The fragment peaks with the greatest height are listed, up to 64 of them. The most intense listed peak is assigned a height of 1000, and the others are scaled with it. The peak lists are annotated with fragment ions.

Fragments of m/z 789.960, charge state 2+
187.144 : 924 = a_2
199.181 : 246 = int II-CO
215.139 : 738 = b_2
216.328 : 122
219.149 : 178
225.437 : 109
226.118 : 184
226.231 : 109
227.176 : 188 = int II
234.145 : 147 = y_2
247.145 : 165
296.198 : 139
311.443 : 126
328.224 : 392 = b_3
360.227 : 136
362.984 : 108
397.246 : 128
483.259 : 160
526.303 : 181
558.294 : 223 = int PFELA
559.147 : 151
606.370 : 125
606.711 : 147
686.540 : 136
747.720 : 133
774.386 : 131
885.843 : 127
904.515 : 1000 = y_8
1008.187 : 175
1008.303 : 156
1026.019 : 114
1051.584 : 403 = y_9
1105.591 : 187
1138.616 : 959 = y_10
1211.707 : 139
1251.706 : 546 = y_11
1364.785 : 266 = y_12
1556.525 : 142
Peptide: TIILSFPFELAISK (prob. 90%)
Mods: none; Bond coverage: 6 of 13; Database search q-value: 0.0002; Precursor neutral mass: 1577.905 Da; Residues whose order the peaks leave open: T1-I2, P7-I12, S13-K14

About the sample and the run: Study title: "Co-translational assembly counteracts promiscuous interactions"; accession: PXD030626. Sample species: Saccharomyces cerevisiae. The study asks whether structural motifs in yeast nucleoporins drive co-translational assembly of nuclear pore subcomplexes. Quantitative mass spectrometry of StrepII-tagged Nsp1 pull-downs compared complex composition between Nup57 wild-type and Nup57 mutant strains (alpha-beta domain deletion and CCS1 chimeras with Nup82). The sample: material: affinity pull-down eluate. The digesting enzyme was trypsin. Recorded on Orbitrap Fusion Lumos. These are deconvoluted peaks, so an ion of higher charge, the precursor included, can appear at its 1+ m/z.